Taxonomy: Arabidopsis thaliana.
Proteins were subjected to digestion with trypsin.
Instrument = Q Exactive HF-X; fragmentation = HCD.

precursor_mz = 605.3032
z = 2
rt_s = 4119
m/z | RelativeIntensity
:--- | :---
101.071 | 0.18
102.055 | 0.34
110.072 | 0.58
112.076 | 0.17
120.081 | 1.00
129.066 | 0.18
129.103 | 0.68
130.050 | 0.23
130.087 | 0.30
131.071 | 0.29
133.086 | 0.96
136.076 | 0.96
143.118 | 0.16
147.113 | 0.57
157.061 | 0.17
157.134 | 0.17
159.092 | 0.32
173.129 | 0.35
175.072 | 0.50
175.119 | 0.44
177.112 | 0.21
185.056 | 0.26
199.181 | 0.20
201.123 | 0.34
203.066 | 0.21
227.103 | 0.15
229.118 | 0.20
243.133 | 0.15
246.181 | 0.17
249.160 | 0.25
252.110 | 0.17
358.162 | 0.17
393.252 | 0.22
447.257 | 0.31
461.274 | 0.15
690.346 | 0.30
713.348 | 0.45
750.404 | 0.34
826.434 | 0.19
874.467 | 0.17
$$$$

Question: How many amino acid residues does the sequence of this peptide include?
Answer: Residue count: 11.

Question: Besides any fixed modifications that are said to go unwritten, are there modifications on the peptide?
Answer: No reportable modification.

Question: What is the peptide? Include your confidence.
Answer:
1. DSSGLDLEFVK (99%)

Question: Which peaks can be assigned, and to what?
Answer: 102.055 [Imm-E], 120.081 [Imm-F], 129.103 [y1-H2O], 130.087 [y1-NH3], 147.113 [y1], 175.072 [a2], 185.056 [b2-H2O], 203.066 [b2], 246.181 [y2], 358.162 [int. DLE], 393.252 [y3], 750.404 [y6]

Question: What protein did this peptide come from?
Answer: Transmembrane protein (At3g28720, A0A1I9LQC2), residues 378 to 388; the same sequence is also encoded elsewhere (other genes: 1).

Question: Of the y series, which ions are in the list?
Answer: y1, y2, y3 and y6.

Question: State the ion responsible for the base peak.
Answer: The m/z 120.081 peak is Imm-F, meaning the immonium ion of phenylalanine.